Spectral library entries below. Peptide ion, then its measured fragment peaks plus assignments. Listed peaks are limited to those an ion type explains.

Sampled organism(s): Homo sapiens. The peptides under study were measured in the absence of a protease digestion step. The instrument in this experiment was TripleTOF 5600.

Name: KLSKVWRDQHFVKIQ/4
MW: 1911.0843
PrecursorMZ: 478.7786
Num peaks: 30
110.070 21 H immonium
120.081 34 F immonium
130.049 22 y1-NH3
147.075 30 y1
216.132 21 internal SK
228.170 12 internal KV
242.186 9 b2
260.159 27 y2
341.251 10 internal VKI
375.239 10 internal FVK
388.256 43 y3
474.521 31 precursor-NH3^4
487.327 41 y4
488.323 13 internal FVKI
498.779 11 b8-NH3^2
634.395 41 y5
771.448 11 y6
882.478 42 y7-NH3
899.514 34 y7
996.574 21 b8-NH3
1013.582 82 b8
1250.710 31 a10
1261.680 21 b10-NH3
1278.689 18 b10
1356.692 11 y10
1455.801 20 y11
1506.834 15 b12-H2O
1524.844 18 b12
1670.881 80 y13
1783.991 100 y14
Confidence: near certain, 99%